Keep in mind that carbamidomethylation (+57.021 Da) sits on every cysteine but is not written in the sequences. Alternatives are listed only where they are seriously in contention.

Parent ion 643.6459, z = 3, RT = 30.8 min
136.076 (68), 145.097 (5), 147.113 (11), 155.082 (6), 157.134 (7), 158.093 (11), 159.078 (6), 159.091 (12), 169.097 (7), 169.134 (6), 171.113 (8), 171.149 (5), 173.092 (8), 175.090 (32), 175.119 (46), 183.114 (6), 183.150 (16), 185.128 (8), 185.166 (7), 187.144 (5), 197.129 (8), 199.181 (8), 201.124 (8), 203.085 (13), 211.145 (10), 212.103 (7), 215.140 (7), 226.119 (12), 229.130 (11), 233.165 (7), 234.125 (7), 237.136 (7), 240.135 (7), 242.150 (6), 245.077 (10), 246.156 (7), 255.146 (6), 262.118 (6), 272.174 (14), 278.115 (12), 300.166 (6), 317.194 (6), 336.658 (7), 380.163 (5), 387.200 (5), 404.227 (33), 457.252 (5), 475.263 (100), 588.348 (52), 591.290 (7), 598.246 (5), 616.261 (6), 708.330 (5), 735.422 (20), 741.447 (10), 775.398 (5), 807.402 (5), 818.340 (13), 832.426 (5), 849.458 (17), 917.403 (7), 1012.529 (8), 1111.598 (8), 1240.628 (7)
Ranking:
* AMDENKEVYNFLASAAR, very strong, 99%
Monoisotopic mass: 1927.9098 Da; Precursor mass error: +3.1 ppm; Bond coverage: 12 of 16; Organism: Nitrospira moscoviensis; Stretches of unproven order: A1-M2, D3-K6
Explained peaks: 136.08 (immonium Y) | 157.13 (int LA-CO) | 158.09 (y1-NH3) | 159.08 (int AS) | 175.09 (a2) | 175.12 (y1) | 185.13 (int LA) | 203.09 (b2) | 229.13 (y2-NH3) | 234.13 (int NF-CO) | 245.08 (int DE) | 246.16 (y2) | 262.12 (int NF) | 278.12 (int YN) | 300.17 (y3-NH3) | 317.19 (y3) | 387.20 (y4-NH3) | 404.23 (y4) | 457.25 (y5-H2O) | 475.26 (y5) | 588.35 (y6) | 735.42 (y7) | 818.34 (b7) | 832.43 (y8-NH3) | 849.46 (y8) | 917.40 (b8) | 1012.53 (y9) | 1111.60 (y10) | 1240.63 (y11)

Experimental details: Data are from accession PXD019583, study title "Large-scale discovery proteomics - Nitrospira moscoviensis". The sample was taken from Nitrospira moscoviensis. Sample conditions: strain: M-1; genome: NZ_CP011801.1; material: cells; medium: NOB mineral salts medium with nitrite; setting: membrane bioreactor, steady state; extract: membrane protein fraction (DDM solubilised). Cleaved with trypsin. Analysis was carried out on Q Exactive.